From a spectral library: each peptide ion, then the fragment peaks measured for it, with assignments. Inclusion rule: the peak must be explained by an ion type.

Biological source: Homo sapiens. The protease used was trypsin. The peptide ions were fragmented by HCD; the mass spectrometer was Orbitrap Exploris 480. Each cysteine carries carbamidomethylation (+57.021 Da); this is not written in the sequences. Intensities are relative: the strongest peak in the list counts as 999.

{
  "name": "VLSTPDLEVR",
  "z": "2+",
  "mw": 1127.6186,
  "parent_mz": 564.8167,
  "msms": [[157.109, 34, "y1-H2O"], [158.093, 39, "y1-NH3"], [175.119, 268, "y1"], [185.165, 724, "a2"], [213.160, 268, "b2"], [274.188, 104, "y2"], [282.182, 68, "b3-H2O"], [286.139, 47, "internal-STP"], [300.192, 36, "b3"], [364.701, 116, "y6++"], [383.229, 39, "b4-H2O"], [403.231, 60, "y3"], [406.221, 75, "y7-H2O++"], [516.315, 191, "y4"], [728.394, 588, "y6"], [829.448, 273, "y7"], [898.461, 31, "y8-H2O"], [916.474, 999, "y8"], [1029.558, 98, "y9"]]
}
How sure: confident